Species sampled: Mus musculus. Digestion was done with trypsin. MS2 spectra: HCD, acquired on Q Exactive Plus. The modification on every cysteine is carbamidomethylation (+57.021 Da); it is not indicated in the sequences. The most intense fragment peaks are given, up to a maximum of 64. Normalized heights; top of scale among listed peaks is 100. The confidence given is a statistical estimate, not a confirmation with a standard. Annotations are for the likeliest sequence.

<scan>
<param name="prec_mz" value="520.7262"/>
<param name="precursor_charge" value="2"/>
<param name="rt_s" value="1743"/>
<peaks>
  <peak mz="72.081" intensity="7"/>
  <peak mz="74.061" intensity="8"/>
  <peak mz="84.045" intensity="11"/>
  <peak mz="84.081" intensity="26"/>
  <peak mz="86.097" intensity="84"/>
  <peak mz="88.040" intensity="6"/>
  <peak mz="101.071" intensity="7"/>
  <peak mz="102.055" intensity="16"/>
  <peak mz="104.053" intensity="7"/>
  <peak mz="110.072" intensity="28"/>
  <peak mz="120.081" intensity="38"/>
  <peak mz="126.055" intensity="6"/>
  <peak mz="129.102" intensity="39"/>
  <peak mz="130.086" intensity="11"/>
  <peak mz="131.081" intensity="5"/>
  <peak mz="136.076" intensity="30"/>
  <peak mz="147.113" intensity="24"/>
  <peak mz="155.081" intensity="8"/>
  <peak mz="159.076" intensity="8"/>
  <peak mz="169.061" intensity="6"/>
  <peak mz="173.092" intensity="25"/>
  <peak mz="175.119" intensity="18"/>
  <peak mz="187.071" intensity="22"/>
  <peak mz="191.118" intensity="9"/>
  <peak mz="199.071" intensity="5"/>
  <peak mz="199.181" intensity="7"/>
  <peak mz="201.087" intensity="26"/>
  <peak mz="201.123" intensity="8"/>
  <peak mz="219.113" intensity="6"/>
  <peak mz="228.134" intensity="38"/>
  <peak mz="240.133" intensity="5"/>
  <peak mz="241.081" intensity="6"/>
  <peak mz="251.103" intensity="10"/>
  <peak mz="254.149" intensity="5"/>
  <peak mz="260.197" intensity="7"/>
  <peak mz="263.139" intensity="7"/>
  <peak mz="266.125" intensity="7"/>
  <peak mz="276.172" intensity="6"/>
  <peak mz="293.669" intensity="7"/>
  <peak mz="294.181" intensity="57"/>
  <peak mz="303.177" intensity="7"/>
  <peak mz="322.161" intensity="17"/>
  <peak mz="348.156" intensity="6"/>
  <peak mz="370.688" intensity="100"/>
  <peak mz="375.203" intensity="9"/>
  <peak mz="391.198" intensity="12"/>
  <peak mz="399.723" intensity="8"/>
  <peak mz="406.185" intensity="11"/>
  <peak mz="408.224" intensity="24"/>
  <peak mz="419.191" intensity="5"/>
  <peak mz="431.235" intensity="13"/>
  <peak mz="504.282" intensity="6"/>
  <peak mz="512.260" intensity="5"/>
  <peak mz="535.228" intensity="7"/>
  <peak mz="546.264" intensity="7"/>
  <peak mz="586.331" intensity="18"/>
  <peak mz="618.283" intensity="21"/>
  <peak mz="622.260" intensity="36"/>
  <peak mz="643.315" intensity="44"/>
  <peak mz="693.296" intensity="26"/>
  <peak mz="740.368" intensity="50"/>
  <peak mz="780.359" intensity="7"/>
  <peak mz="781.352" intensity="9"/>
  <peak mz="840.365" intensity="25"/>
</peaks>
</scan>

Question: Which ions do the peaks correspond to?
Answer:
  84.045 imm(E-H2O)
  102.055 imm(E)
  120.081 imm(F)
  173.092 a2
  175.119 y1
  201.087 b2
  348.156 b3
  391.198 a4
  406.185 y3
  419.191 b4
  535.228 y4
  622.260 y5
  693.296 y6
  840.365 y7

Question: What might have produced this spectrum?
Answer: {"AEFASEACR": "firm, 99%"}

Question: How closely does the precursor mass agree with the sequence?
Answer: The mass error is -1.4 ppm, as the calculated m/z is 520.7269.

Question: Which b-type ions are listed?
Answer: b2, b3 and b4.